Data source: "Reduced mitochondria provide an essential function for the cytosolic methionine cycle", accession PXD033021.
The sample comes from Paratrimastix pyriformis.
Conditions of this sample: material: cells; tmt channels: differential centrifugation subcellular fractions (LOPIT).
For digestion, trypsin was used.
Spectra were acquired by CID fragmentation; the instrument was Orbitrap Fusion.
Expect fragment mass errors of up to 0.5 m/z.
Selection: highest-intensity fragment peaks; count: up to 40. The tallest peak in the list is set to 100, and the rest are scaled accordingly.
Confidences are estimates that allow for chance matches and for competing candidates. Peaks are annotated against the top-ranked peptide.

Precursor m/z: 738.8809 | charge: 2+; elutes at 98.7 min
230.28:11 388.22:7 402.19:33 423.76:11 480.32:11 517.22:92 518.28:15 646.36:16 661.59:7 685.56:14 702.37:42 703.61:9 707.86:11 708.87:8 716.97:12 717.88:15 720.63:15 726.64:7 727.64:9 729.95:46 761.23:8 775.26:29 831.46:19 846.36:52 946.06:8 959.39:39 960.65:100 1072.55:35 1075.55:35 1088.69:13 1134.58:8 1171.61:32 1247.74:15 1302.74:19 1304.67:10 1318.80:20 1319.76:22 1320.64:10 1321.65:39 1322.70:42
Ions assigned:
  518.28 y4
  702.37 y6
  831.46 y7
  960.65 y8
  1075.55 y9
  402.19 b2
  517.22 b3
  646.36 b4
  775.26 b5
  846.36 b6
  959.39 b7
  1072.55 b8
  1171.61 b9
  1302.74 b10
  388.22 y3-NH3
  729.95 precursor-H2O++
Best match: [TMT6plex]-GDDEEAILVMR
Confidence: high, 99%
Mods: a TMT 6/10/11-plex tag on the N-terminus
Monoisotopic mass: 1475.7493 Da
Precursor error: -1.4 ppm
Cleavages seen: 9 of 10
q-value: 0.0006
Protein: Interferon-related developmental regulator N-terminal domain-containing protein (PAPYR_4006, A0ABQ8UL64)
Position in protein: 109-119
Neutral mass: 1475.747 Da